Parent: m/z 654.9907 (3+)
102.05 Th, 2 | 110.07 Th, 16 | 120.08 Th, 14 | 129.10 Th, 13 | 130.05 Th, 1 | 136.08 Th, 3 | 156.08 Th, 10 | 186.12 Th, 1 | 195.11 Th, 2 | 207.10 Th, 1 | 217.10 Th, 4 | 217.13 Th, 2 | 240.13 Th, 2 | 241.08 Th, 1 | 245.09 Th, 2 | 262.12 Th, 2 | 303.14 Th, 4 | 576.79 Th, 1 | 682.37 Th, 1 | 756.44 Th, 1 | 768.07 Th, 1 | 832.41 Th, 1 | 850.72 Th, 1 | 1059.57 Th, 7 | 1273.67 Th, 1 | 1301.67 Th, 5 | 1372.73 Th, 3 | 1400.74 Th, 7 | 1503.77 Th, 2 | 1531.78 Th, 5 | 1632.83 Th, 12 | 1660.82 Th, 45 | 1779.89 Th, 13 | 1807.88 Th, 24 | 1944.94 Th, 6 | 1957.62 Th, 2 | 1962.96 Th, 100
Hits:
1. SRRIFVGQDNGAVMEFH (confidence 0.90)
Precursor error: -1.4 ppm
Matched intensity: 84%
Backbone bonds with an ion: 6 of 16
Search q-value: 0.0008
Order taken from the database: S1-D9, N10-A12
What each peak is:
102.05 immonium E
110.07 immonium H
120.08 immonium F
156.08 y1+
303.14 y2+
1059.57 b9+
1273.67 a12+
1301.67 b12+
1400.74 b13+
1503.77 a14+
1531.78 b14+
1632.83 a15+
1660.82 b15+
1779.89 a16+
1807.88 b16+
1962.96 precursor+

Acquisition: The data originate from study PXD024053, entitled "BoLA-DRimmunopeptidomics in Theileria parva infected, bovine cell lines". Source organism: Bos taurus. Cell lysis, BoLA-I depletion then BoLA-DR immunoaffinity capture (ILA-21), acid elution, RP-HPLC fractionation with odd/even pooling; nanoLC-MS/MS on PepMap C18, HCD top20 on Orbitrap Fusion Lumos or Q Exactive HF-X. These are peptides measured without any protease digest.